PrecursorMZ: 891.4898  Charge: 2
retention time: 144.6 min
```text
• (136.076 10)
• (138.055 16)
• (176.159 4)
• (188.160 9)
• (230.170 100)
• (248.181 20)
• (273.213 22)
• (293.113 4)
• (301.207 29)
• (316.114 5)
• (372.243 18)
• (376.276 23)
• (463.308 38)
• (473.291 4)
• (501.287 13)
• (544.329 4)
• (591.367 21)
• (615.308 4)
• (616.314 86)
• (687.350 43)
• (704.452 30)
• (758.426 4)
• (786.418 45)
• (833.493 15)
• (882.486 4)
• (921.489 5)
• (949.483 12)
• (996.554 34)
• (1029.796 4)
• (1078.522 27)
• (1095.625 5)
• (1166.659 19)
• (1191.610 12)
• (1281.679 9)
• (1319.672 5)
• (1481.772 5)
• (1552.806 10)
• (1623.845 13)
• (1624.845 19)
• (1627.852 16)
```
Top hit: (+229.16)-AAEDAVYELQSK(+229.16) (confidence 99%)
Mods: a TMT 6/10/11-plex tag on the N-terminus and a TMT 6/10/11-plex tag on K12
Mass error: +2.1 ppm
Intensity explained: 84%
Organism: Homo sapiens
Peak annotations:
- 230.170: whole tag
- 616.314: b4
- 786.418: b6
- 687.350: b5
- 463.308: y2
- 996.554: y6
- 704.452: y4
- 301.207: b1
- 1078.522: b8
- 376.276: y1
- 273.213: a1
- 591.367: y3
- 1166.659: y8
- 372.243: b2
- 833.493: y5
- 501.287: b3
- 949.483: b7
- 1191.610: b9
- 136.076: immonium Y
- 1281.679: y9
- 1095.625: y7
- 1481.772: y11
- 1319.672: b10
- 921.489: a7
- 316.114: AED internal
- 882.486: parent-H2O(2+)
- 473.291: a3
- 758.426: a6
- 293.113: YE internal

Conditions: The sample material stems from Homo sapiens. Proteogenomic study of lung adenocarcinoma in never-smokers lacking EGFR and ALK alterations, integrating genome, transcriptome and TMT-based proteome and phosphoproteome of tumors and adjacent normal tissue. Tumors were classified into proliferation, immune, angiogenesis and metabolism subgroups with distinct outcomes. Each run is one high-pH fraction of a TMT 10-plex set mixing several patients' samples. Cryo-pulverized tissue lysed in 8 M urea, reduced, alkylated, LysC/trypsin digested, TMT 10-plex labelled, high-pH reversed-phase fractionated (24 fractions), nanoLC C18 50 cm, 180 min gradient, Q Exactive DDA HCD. Conditions of this sample: material: lung tissue; clinical group: never-smoker lung adenocarcinoma without EGFR or ALK alteration; extract: tryptic peptides, high-pH reversed-phase fraction, global proteome; fraction: 24. Protease used: trypsin. Spectra from Q Exactive, fragmentation method HCD.